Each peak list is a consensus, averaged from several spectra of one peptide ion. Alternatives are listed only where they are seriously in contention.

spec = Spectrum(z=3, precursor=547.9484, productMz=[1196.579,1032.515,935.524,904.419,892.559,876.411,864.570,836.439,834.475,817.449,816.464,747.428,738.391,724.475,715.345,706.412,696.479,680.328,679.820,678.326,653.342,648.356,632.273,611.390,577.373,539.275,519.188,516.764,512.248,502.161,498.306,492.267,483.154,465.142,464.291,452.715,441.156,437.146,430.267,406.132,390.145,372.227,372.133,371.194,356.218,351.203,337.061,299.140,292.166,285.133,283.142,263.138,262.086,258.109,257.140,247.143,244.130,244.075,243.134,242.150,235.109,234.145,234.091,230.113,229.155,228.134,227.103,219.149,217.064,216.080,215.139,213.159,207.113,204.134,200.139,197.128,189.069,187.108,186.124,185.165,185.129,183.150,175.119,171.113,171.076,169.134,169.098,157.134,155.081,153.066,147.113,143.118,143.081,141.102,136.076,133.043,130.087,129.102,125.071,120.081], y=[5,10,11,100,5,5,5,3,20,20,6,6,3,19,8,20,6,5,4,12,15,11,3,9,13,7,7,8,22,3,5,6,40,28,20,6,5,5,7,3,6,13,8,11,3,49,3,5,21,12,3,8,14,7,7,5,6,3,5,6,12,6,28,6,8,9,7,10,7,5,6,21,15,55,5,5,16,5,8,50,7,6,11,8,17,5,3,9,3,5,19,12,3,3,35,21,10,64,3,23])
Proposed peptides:
- VLAYYKPEGELCTR	0.99
PTMs: none
Intensity explained: 22%
Backbone bonds with an ion: 7 of 13
Source protein: Ribosomal large subunit pseudouridine synthase B (rluB, P37765)
Order not shown by the fragments: V1-L2, P7-E8, G9-E10, L11-T13
Fragment assignments:
mz,ion
136.076,imm(Y)
175.119,y1
185.165,a2
213.159,b2
452.715,y8(2+)
492.267,y4
516.764,y9(2+)
678.326,y6
679.820,y11(2+)
680.328,y11(2+) M+1
715.345,y12(2+)
904.419,y8
1032.515,y9

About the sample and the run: The sample was taken from Escherichia coli. Spectra were acquired by HCD fragmentation.